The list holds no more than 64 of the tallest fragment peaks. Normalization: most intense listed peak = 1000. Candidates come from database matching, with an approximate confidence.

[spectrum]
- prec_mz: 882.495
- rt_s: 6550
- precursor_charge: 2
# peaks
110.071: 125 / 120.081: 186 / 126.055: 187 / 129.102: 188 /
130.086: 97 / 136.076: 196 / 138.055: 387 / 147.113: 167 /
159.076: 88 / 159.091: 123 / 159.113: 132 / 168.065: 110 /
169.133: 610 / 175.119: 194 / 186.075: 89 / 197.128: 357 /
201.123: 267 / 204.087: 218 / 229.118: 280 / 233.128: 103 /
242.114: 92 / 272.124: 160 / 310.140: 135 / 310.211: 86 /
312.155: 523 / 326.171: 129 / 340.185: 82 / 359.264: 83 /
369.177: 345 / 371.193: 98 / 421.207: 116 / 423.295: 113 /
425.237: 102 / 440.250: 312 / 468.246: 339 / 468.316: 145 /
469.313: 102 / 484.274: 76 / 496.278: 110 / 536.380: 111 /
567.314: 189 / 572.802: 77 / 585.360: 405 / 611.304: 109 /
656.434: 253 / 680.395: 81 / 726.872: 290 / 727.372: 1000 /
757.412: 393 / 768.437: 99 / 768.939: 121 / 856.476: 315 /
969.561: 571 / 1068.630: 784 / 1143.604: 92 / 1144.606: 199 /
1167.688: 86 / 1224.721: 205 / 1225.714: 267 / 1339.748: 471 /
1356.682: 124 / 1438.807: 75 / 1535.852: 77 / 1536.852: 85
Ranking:
1) VEPVDGVVLVD[Carbamidomethyl]PELVK, probability 0.90
Share of listed intensity explained: 50%; Backbone bonds with an ion: 12 of 15; Taxon: Bos taurus
Peak assignments: y9 = 1068.630, y8 = 969.561, int. PVD = 312.155, y12 = 1339.748, y5 = 585.360, y6 = 757.412, int. VD[Carbamidomethyl]P = 369.177, int. PVDGV = 468.246, y7 = 856.476, b2 = 229.118, a2 = 201.123, y11+i = 1225.714, y11 = 1224.721, int. PVDGVV = 567.314, y1-18 = 129.102, y1 = 147.113, int. VDG = 272.124, b3 = 326.171, y14^2+i = 768.939, b4 = 425.237, y14^2 = 768.437, int. VDGV = 371.193, y1-17 = 130.086, y10 = 1167.688, y3 = 359.264, int. PEL = 340.185, int. VLVD[Carbamidomethyl] = 484.274, y13 = 1438.807

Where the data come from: Source species: Bos taurus. Sample conditions: material: rod outer segment membranes. Cleavage enzyme: trypsin. Instrument and fragmentation method: Orbitrap Exploris 480, HCD.